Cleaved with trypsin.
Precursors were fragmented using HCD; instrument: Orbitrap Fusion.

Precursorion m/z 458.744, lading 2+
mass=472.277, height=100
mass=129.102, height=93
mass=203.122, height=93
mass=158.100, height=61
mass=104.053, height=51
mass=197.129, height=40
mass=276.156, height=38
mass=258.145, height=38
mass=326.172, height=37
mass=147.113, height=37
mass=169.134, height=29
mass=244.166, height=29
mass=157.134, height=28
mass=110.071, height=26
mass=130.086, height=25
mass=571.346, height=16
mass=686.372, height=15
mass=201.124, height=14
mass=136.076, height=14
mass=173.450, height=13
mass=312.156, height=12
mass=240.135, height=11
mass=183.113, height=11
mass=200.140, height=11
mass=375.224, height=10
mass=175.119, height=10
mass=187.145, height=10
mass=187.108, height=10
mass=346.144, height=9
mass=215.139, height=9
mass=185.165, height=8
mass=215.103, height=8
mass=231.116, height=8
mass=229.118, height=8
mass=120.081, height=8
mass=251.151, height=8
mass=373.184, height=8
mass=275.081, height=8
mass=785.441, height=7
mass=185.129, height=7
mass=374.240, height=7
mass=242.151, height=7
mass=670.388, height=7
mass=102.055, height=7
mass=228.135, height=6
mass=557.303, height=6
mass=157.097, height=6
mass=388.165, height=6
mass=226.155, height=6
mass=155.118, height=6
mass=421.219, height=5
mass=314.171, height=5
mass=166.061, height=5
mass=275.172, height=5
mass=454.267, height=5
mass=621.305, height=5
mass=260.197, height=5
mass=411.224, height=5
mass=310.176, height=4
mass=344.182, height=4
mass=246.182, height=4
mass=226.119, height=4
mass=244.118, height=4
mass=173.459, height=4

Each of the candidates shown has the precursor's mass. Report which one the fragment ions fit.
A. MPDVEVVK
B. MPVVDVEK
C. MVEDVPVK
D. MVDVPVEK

D, that is, MVDVPVEK. The counts of b and y ions that match are 3 for A, 4 for B, 5 for C and 9 for D.

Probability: 99%
Fragment assignments:
147.113  y1
276.156  y2
375.224  y3
472.277  y4
571.346  y5
686.372  y6
785.441  y7
231.116  b2
346.144  b3
129.102  y1-18
130.086  y1-17
258.145  y2-18
454.267  y4-18
203.122  a2
169.134  internal VP-28
187.108  internal VD-28
197.129  internal VP
201.124  internal VE-28
215.103  internal VD
229.118  internal VE
312.156  internal DVP
314.171  internal VDV
326.172  internal PVE
411.224  internal VDVP
102.055  E immonium
104.053  M immonium